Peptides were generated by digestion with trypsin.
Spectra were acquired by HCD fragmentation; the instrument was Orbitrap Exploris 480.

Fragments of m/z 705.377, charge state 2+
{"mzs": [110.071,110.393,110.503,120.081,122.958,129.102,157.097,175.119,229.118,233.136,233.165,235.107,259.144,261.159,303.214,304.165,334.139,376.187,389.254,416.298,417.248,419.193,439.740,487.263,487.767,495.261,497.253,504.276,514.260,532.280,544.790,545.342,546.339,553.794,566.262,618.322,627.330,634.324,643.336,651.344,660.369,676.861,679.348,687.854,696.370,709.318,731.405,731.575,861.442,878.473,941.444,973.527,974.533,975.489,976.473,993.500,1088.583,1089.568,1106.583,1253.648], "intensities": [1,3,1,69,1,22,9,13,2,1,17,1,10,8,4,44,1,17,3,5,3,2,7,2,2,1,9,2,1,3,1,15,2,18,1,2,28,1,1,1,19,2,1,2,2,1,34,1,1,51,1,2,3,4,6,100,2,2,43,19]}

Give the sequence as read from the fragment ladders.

The precursor is at m/z 705.377, its charge is 2+, and its neutral mass is 1408.739 Da.

The y series goes from the C-terminus, and its starting value is water plus a proton (19.018):
y1 175.119: +156.101 = R
y2 303.214: +128.095 = K
y3 416.298: +113.084 = L/I
y4 545.342: +129.044 = E
y5 660.369: +115.027 = D
y6 731.405: +71.036 = A
y7 878.473: +147.068 = F
y8 993.500: +115.027 = D
y9 1106.583: +113.083 = L/I
y10 1253.648: +147.065 = F
Taking the last y ion from MH+ leaves 156.10 = perhaps R, or G + V (order unknown)

b-ion series, N-terminus onward, starting at 1.007 (a proton):
b? 157.097: +156.090 = perhaps R, or G + V (order unknown)
b? 304.165: +147.068 = F
b? 417.248: +113.083 = L/I
b? 532.280: +115.032 = D
b? 679.348: +147.068 = F

Sequence with mass gaps: [156.090 Da]FLDFADELKR. L = Leu or Ile.

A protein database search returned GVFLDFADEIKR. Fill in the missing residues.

156.090: GV, 156.090 by calculation
Its calculated mass is 1408.735 Da, and the precursor gives 1408.739.

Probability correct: 99%
What each peak is: imm F 120.081 | a2 129.102 | b2 157.097 | y1 175.119 | int. LD 229.118 | int. FL-CO 233.165 | int. FL 261.159 | y2 303.214 | b3 304.165 | int. DFA 334.139 | int. FLD 376.187 | a4 389.254 | y3 416.298 | b4 417.248 | y7(2+) 439.740 | y8(2+) 497.253 | b5 532.280 | y9-H2O(2+) 544.790 | y4 545.342 | y9(2+) 553.794 | b11(2+) 618.322 | y10(2+) 627.330 | y5-NH3 643.336 | y5 660.369 | y11(2+) 676.861 | b6 679.348 | precursor-H2O(2+) 696.370 | y6 731.405 | y7-NH3 861.442 | y7 878.473 | y8-H2O 975.489 | y8-NH3 976.473 | y8 993.500 | y9-H2O 1088.583 | y9 1106.583 | y10 1253.648